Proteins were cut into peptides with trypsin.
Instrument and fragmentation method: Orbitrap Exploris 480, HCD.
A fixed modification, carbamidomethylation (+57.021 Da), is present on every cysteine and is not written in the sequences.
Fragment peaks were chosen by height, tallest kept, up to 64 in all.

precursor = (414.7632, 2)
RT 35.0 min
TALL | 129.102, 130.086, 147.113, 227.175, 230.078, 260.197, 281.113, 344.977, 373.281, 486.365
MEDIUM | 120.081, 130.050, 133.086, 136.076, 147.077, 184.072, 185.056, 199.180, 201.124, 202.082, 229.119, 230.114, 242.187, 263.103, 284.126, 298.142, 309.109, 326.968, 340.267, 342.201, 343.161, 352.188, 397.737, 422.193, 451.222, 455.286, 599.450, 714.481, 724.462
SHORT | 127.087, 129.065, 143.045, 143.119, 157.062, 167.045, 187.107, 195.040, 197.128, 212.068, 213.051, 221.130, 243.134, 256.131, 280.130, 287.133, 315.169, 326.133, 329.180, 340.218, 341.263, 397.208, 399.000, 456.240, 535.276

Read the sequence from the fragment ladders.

Precursor at m/z 414.7632 and 2+, hence neutral mass 827.512 Da.

For the y series, read from the C-terminus and start from water plus a proton (19.018):
y1 147.113: +128.095 = K
y2 260.197: +113.084 = L/I
y3 373.281: +113.084 = L/I
y4 486.365: +113.084 = L/I
y5 599.450: +113.085 = L/I
y6 714.481: +115.031 = D
MH+ exceeds the last y ion by 114.04, corresponding to N

Reading the b ions from the N-terminus, with a proton (1.007) as the start:
b2 230.078: +229.071 = maybe D + N; order not shown
b3 343.161: +113.083 = L/I
b4 456.240: +113.079 = L/I
MH+ minus water minus the last b ion: 354.27 = a gap, left open

This spectrum was matched to NDILLIK, which has a computed mass of 827.512 Da. The mass differences alone cannot distinguish L from I.

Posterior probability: 0.99
Peak identities: 486.365 y4, 147.113 y1, 260.197 y2, 373.281 y3, 227.175 int. IL, 130.086 y1-NH3, 230.078 b2, 129.102 y1-H2O, 599.450 y5, 199.180 int. IL-CO, 202.082 a2, 343.161 b3, 342.201 int. DIL, 714.481 y6, 201.124 int. DI-CO, 229.119 int. DI, 455.286 int. DILL, 242.187 y2-H2O, 213.051 b2-NH3, 326.133 b3-NH3, 315.169 a3, 212.068 b2-H2O, 456.240 b4